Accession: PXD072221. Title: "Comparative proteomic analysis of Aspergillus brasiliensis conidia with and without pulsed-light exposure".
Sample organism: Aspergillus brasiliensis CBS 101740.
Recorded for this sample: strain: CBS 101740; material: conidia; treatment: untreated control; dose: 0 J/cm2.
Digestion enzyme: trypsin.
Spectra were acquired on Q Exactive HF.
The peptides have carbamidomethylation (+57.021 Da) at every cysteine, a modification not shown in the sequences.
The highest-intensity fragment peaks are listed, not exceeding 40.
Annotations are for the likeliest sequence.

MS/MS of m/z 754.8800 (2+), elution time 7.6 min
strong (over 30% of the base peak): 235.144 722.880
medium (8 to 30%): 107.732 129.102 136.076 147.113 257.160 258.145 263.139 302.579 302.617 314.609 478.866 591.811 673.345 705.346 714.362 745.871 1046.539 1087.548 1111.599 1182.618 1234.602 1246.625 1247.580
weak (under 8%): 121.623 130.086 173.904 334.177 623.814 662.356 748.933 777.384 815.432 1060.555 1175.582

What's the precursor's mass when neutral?
1507.745 Da, where the mass equals 2 times (m/z − 1.00728).

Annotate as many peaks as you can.
722.88 (precursor-CH4SO^2+); 235.14 (a2); 136.08 (imm(Y)); 1182.62 (y12-CH4SO); 129.10 (y1-H2O); 1087.55 (b11); 263.14 (b2); 591.81 (y12-CH4SO^2+); 147.11 (y1); 258.15 (y2-NH3); 257.16 (y2-H2O); 705.35 (y13^2+); 673.35 (y13-CH4SO^2+); 1246.63 (y12); 1046.54 (y10); 745.87 (precursor-H2O^2+); 334.18 (b3); 623.81 (y12^2+); 1175.58 (y11); 130.09 (y1-NH3); 777.38 (b7)

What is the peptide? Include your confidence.
VYAETGRAPAAM(ox)QK
Confidence: 99%

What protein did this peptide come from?
Eisosome protein 1 (ASPBRDRAFT_45014, A0A1L9UGF9), residues 382 to 395.

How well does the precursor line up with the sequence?
Theory gives m/z 754.8799; the error is then +0.1 ppm.

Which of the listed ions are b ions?
b2, b3, b7 and b11.